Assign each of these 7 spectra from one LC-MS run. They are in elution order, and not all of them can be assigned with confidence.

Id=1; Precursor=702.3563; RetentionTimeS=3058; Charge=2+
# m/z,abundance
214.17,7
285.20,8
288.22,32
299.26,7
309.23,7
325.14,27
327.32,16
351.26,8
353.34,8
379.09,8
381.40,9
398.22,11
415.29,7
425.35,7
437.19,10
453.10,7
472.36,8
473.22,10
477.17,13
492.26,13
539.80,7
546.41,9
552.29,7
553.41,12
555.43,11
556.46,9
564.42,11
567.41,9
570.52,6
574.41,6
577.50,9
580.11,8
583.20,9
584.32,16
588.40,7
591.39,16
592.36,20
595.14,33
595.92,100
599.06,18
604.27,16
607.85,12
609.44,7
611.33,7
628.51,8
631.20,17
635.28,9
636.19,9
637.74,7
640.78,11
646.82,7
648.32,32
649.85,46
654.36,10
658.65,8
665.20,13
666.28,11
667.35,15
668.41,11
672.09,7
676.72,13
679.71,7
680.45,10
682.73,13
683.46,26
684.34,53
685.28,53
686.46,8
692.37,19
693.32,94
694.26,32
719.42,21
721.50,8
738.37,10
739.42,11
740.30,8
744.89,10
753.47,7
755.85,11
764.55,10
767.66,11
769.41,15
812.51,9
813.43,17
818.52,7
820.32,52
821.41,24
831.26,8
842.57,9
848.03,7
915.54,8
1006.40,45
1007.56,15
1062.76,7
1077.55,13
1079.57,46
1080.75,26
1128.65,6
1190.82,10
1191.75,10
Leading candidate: VNLAWTAGNSNTR (0.99)
Modified residues: none
Error: +1.9 ppm
Protein match: Non-selective voltage-gated ion channel VDAC1 (VDAC1, P21796)
Matched peaks:
595.92	y11^2+
693.32	precursor-H2O^2+
820.32	y8
1006.40	y9
648.32	y6
821.41	y8 M+1
719.42	y7
813.43	b8
591.39	y5
327.32	b3
584.32	b5
667.35	b6-H2O
1007.56	y9 M+1
477.17	y4
1077.55	y10
739.42	b7-NH3
398.22	b4
738.37	b7-H2O
567.41	b5-NH3
299.26	a3
309.23	b3-H2O
214.17	b2
1128.65	b11
574.41	y5-NH3

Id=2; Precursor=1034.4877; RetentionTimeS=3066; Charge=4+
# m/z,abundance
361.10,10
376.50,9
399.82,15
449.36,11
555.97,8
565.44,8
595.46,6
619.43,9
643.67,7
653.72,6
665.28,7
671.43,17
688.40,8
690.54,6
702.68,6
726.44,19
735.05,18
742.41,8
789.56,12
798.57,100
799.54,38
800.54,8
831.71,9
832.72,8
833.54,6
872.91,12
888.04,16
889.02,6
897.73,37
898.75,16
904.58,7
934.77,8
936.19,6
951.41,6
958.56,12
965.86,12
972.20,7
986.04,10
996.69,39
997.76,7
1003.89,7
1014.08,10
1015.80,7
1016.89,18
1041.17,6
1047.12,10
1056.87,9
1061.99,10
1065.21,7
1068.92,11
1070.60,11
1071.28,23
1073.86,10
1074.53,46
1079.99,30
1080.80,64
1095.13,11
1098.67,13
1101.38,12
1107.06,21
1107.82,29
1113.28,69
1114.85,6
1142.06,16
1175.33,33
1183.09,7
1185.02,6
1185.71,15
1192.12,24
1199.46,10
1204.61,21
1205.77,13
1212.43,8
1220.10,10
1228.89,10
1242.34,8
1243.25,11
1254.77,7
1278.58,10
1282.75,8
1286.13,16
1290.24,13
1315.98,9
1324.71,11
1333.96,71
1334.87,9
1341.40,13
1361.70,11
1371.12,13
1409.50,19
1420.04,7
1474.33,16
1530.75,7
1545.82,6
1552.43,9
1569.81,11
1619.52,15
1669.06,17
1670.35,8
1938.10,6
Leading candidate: YEVSKSENENQEQIEESKEQQEPSSGGSVVPTVQEPK via the M+1 peak (0.60); else YEVSKSENEN(deam)QEQIEESKEQQEPSSGGSVVPTVQEPK (0.05)
Matched peaks (first sequence):
798.57	y7
1333.96	b22^2+
1113.28	b30^3+
996.69	y9
799.54	y7 M+1
897.73	y8
735.05	y15^2+
1669.06	b30^2+
898.75	y8 M+1
399.82	y7^2+
1619.52	b29^2+
449.36	y8^2+
1569.81	b28^2+
1228.89	y23^2+
1047.12	b28^3+ or y20-H2O^2+
997.76	y9 M+1
904.58	b15^2+

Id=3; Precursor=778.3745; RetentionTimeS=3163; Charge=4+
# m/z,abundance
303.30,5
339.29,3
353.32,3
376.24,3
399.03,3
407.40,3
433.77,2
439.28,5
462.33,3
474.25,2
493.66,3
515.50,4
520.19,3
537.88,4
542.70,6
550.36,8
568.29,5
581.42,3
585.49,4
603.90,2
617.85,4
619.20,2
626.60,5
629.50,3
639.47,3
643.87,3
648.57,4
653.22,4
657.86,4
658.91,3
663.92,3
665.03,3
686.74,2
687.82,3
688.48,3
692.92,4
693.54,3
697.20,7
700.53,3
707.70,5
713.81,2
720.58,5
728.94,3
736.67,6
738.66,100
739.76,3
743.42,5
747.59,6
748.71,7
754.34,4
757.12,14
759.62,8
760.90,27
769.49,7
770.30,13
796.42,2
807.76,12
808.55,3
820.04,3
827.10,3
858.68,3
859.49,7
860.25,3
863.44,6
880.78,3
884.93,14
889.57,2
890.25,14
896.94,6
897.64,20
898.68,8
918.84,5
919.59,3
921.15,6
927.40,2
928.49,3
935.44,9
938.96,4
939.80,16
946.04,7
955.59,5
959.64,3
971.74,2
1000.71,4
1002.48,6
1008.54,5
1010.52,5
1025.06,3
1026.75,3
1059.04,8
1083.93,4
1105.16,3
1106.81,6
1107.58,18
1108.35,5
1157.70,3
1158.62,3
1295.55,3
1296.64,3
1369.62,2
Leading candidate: IRGPEESQPPQ(deam)LYAADEEEAPGTRDPTR (0.95)
Modified residues: deamidation on Q11
Error: +3.2 ppm
Protein match: Exosome complex component MTR3 (EXOSC6, Q5RKV6)
Matched peaks:
738.66	y20^3+
897.64	b8
1107.58	y20^2+
807.76	y15^2+
1059.04	y19^2+
898.68	b8 M+1
769.49	b7

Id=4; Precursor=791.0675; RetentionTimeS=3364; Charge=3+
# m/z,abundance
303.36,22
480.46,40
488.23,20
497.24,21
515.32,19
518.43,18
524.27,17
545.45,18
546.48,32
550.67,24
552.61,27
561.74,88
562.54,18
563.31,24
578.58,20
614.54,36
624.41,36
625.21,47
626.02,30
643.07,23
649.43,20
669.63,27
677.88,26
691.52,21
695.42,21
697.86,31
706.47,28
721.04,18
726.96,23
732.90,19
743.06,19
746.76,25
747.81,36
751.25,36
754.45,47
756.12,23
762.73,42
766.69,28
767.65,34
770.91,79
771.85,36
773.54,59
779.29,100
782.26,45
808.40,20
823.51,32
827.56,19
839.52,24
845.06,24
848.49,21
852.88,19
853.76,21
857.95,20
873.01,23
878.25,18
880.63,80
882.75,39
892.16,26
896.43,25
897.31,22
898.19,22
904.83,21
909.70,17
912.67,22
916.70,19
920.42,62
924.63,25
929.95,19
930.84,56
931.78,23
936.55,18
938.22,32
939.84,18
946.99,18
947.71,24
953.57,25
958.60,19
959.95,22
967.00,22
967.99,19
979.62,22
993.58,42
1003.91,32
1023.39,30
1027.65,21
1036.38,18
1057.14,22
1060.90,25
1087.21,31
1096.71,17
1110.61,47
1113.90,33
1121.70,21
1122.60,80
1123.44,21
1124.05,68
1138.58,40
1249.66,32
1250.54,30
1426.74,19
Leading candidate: QPGPVTN(deam)GQLQQPTTGAASGGYIK (0.55); else QPGPVTNGQ(deam)LQQPTTGAASGGYIK (0.40)
The fragments leave the site open.
Protein match: Synaptosomal-associated protein 23 (SNAP23, O00161)
Matched peaks (first sequence):
561.74	y12^2+
1122.60	y12
880.63	b9
993.58	b10
480.46	y4
624.41	y6
1249.66	b12
823.51	y9
1250.54	b12 M+1
746.76	y15^2+
896.43	y18^2+
924.63	y10
563.31	b6-NH3
1123.44	y12 M+1
695.42	y7 or b7
1121.70	b11

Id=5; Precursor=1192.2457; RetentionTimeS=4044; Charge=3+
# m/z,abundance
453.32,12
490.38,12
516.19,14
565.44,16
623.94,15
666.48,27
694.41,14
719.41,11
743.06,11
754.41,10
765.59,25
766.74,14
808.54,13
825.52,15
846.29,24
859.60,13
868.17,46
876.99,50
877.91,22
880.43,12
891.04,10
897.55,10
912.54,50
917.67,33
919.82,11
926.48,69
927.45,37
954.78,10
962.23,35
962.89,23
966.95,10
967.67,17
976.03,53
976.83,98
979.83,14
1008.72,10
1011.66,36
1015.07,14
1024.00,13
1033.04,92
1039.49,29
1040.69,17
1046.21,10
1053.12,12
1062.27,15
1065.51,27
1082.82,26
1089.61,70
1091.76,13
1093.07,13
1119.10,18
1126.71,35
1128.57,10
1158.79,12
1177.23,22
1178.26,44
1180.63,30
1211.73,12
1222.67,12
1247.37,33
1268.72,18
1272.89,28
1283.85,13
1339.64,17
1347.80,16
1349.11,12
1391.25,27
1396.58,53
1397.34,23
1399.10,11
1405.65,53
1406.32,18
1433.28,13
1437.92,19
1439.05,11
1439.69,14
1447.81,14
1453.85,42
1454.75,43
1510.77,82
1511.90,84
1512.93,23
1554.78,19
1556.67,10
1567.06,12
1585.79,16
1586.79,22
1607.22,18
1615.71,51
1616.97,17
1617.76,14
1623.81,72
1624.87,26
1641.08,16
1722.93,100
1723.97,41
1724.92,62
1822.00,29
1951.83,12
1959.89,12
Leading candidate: TERPVNSAALSPNYDHVVLGGGQEAMDVTTTSTR via the M+1 peak (0.65); else TERPVNSAALSPN(deam)YDHVVLGGGQEAMDVTTTSTR (0.20)
A deamidated peptide is hard to tell from a heavier isotope of the unmodified one.
Protein match: Eukaryotic translation initiation factor 3 subunit I (EIF3I, Q13347)
Matched peaks (first sequence):
1722.93	y17
1511.90	y15 M+1
1510.77	y15
1623.81	y16
1089.61	b21^2+
926.48	b9 or b17^2+
1405.65	b27^2+
976.03	b18^2+
1396.58	y13
1615.71	b15
876.99	b16^2+
1454.75	b28^2+
1453.85	y14
1723.97	y17 M+1
1011.66	y9
1126.71	b11
917.67	b17-H2O^2+
1822.00	y18
1039.49	b10
666.48	y6
1624.87	y16 M+1
1082.82	y10
765.59	y7
1119.10	y21^2+
1339.64	y12
1347.80	b26^2+
1641.08	b32-H2O^2+
565.44	y5 or b5-H2O
766.74	y7 M+1
808.54	b15^2+
1211.73	y11
880.43	y8

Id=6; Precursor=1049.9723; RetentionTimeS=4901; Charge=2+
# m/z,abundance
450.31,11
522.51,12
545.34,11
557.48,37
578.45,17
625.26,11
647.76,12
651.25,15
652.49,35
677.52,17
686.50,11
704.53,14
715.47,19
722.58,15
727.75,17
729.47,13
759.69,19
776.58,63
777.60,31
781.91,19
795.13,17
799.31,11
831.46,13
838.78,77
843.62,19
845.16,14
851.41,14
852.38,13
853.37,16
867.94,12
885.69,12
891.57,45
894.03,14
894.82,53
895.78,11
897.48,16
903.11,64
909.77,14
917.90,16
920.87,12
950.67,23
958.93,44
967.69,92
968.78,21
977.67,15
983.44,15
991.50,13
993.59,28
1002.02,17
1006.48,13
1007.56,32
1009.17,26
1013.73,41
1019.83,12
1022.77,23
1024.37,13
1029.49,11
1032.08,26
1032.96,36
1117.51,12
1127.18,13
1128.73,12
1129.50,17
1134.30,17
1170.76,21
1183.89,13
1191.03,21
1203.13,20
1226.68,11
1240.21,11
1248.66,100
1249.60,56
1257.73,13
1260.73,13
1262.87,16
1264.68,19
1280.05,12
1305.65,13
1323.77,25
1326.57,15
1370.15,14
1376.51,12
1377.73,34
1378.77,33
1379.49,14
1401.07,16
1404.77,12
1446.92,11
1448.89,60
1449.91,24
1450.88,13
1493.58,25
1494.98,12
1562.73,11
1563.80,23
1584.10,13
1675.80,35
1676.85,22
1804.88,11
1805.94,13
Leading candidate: KADYQAVDDEIEANLEEF (0.99)
Modified residues: none
Error: -3.7 ppm
Protein match: Calpain-2 catalytic subunit (CAPN2, P17655)
Matched peaks:
1248.66	b11
967.69	b17^2+
838.78	b15^2+
903.11	b16^2+
776.58	b7
1448.89	b13
1249.60	b11 M+1
891.57	b8
1675.80	b15
1377.73	b12
1378.77	b12 M+1
777.60	b7 M+1
1493.58	y13
1323.77	y11
1449.91	b13 M+1
1676.85	b15 M+1
677.52	b6
578.45	a5
651.25	y5
722.58	y6
704.53	y6-H2O
851.41	y7
1006.48	b9
1305.65	y11-H2O
1805.94	b16 M+1
1404.77	y12-H2O
1117.51	b10-H2O
1804.88	b16
1562.73	b14
450.31	a4

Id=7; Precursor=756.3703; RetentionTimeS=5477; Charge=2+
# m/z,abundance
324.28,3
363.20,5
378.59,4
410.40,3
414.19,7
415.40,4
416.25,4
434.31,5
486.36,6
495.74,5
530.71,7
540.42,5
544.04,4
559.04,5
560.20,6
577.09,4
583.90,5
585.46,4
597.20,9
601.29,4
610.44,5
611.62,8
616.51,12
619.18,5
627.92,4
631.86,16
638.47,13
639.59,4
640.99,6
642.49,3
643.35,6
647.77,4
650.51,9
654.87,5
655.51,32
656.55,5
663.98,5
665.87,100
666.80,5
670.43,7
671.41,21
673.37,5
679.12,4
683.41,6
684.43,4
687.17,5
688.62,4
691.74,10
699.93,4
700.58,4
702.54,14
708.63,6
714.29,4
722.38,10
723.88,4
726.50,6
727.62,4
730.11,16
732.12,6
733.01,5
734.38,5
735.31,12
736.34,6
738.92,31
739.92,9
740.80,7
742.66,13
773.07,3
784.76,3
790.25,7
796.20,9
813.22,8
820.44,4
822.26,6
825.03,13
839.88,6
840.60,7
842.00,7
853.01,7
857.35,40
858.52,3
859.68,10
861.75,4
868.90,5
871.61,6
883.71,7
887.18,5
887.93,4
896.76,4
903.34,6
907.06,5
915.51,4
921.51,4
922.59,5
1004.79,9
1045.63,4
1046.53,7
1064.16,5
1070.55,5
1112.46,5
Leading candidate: VGVWNVPYMANVY (0.40)
Matched peaks:
857.35	y7
655.51	b6
735.31	b7-NH3
597.20	y5
1046.53	b9
414.19	a4
736.34	b7-NH3 M+1
734.38	b7-H2O
656.55	b6 M+1
1070.55	y9
915.51	b8
858.52	y7 M+1

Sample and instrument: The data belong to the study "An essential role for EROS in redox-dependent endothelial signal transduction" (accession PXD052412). The analysed material came from Homo sapiens. Sample conditions: strain: HUVEC; material: cells. Proteolytic enzyme: trypsin. The instrument was LTQ Orbitrap Elite, and the fragmentation method was CID. Fragment tolerance: 0.5 m/z.